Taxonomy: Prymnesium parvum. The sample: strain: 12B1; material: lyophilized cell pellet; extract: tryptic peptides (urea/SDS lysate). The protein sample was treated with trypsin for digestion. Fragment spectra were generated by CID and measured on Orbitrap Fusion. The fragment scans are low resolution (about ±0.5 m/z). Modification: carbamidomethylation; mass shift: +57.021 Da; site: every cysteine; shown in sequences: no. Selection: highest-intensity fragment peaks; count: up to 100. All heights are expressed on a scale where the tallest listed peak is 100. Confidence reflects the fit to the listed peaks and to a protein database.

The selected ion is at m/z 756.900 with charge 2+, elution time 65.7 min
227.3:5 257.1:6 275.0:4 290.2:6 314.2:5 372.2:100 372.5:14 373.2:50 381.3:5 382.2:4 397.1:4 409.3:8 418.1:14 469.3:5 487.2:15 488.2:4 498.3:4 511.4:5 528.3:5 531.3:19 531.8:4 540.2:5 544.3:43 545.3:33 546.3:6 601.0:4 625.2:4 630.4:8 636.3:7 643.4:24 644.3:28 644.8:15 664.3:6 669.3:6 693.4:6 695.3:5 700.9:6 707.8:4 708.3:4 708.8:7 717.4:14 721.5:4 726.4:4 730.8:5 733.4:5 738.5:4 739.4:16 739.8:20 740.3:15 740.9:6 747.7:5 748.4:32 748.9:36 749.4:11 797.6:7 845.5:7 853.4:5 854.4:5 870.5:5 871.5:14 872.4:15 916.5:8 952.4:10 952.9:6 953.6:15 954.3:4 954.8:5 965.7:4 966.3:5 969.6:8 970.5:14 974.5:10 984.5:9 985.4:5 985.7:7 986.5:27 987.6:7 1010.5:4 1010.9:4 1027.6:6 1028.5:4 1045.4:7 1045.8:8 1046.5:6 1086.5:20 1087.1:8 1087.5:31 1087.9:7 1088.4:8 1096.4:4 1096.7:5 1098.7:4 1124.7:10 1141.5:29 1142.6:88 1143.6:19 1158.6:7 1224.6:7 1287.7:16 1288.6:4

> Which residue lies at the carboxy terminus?
K (lysine).

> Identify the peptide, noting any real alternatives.
* LLSLTNNNVGDPGAK, probability 99%

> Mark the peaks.
372.2 [y4] | 544.3 [y6] | 748.9 [precursor-NH3²⁺] | 1141.5 [b11] | 643.4 [y7] | 1086.5 [y11] | 739.4 [b7-NH3 or y8-H2O] | 487.2 [y5] | 871.5 [y9] | 952.4 [b9-NH3] | 409.3 [b4-H2O] | 969.6 [b9] | 528.3 [b5] | 870.5 [b8] | 227.3 [b2] | 314.2 [b3] | 738.5 [b7-H2O] | 488.2 [y5 13C]

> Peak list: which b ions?
b2, b3, b5, b8, b9 and b11.

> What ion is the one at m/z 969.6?
m/z 969.6 is assigned as b9, that is, the first 9 residues (LLSLTNNNV), charge 1+.